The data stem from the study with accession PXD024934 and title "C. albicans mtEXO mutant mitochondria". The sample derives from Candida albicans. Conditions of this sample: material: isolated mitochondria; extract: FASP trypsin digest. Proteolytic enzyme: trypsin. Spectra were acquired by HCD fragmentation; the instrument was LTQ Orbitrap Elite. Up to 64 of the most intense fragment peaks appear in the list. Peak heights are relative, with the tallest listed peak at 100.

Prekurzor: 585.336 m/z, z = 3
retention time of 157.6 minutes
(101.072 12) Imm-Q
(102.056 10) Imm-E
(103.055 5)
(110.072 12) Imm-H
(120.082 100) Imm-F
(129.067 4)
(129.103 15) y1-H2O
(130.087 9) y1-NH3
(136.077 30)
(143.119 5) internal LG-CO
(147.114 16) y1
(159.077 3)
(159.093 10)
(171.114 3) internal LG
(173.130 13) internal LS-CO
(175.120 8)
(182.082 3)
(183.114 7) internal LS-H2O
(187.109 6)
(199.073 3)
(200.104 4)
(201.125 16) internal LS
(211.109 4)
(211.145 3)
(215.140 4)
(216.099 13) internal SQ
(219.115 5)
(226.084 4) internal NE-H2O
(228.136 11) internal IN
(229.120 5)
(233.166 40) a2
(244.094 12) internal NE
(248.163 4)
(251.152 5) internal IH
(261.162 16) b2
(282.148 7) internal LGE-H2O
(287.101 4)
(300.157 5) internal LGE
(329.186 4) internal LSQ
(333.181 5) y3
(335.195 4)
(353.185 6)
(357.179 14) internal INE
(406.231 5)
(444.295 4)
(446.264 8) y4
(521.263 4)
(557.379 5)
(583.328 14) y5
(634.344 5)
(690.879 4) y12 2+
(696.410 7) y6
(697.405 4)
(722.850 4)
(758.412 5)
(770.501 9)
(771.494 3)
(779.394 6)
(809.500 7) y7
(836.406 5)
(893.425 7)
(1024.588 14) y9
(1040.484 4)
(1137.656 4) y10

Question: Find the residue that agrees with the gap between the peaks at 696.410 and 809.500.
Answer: The spacing comes out at 113.090. That corresponds to leucine or isoleucine (L/I), residue mass 113.084.

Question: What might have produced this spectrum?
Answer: LFINELSQLIHLGEK (99%)

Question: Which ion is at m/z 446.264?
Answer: The ion at m/z 446.264 is y4, corresponding to the last 4 residues (LGEK), charge 1+.